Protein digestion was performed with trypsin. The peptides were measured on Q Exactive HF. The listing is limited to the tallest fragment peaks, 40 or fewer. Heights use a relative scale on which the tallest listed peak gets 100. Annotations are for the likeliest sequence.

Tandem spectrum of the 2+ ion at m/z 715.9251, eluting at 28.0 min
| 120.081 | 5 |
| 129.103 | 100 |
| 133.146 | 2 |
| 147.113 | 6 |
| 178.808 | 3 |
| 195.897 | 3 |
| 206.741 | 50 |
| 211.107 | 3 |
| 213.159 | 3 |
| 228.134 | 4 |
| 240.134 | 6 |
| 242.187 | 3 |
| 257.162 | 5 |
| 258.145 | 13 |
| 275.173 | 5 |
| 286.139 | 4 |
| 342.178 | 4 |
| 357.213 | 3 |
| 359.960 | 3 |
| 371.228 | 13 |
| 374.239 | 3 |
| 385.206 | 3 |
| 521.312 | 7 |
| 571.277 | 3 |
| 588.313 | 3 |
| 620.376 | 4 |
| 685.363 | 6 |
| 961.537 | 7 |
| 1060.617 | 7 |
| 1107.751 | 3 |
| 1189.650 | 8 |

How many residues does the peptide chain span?
It has 13 residues.

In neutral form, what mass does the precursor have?
(m/z − 1.00728) × 2 = 1429.836 Da.

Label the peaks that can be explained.
* 120.081 = imm(F)
* 129.103 = y1-H2O
* 147.113 = y1
* 228.134 = int(VGA)
* 242.187 = b2
* 257.162 = y2-H2O
* 258.145 = y2-NH3
* 275.173 = y2
* 286.139 = int(EVG)
* 342.178 = int(VGAN)
* 357.213 = y3-NH3
* 371.228 = b3
* 374.239 = y3
* 521.312 = y4
* 620.376 = y5
* 961.537 = y9
* 1060.617 = y10
* 1189.650 = y11

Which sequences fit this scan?
IKEVGANVVFVQK (confident)